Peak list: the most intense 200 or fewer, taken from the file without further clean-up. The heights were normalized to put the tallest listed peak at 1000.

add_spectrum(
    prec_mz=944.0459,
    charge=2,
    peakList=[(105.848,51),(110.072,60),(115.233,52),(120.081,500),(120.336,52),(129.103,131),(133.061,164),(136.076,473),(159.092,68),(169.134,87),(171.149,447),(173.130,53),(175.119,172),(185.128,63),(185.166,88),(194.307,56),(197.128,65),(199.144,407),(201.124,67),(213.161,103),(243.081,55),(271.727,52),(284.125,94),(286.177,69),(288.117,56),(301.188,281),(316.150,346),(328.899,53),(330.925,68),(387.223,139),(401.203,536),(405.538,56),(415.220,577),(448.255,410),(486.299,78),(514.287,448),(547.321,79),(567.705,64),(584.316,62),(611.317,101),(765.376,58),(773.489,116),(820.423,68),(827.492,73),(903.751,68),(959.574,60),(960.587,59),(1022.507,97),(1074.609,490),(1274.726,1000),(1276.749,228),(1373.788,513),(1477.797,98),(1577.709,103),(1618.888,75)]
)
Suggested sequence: VVSDIVSLDSVLLVFGPK (0.99)
Modified residues: none; Share of listed intensity explained: 68%; Cleavages seen: 11 of 17; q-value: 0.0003; Observed mass: 1886.077 Da; Order not fixed by the main ion series: S7-L8, S10-V11, G16-K18
Assignments: 120.081 is imm(F), 129.103 is y1-H2O, 171.149 is a2, 173.130 is internal-SL-CO, 185.166 is internal-IV-CO, 199.144 is b2, 201.124 is internal-SL, 213.161 is internal-IV, 286.177 is b3, 301.188 is y3, 316.150 is internal-SDI, 401.203 is b4, 415.220 is internal-VSDI, 448.255 is y4, 514.287 is b5, 547.321 is y5, 773.489 is y7, 959.574 is y9, 1074.609 is y10, 1274.726 is y12, 1373.788 is y13

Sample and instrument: Species sampled: Trypanosoma brucei. Digestion of the proteins employed trypsin. The mass spectrometer was Q Exactive. These are deconvoluted peaks, so an ion of higher charge, the precursor included, can appear at its 1+ m/z.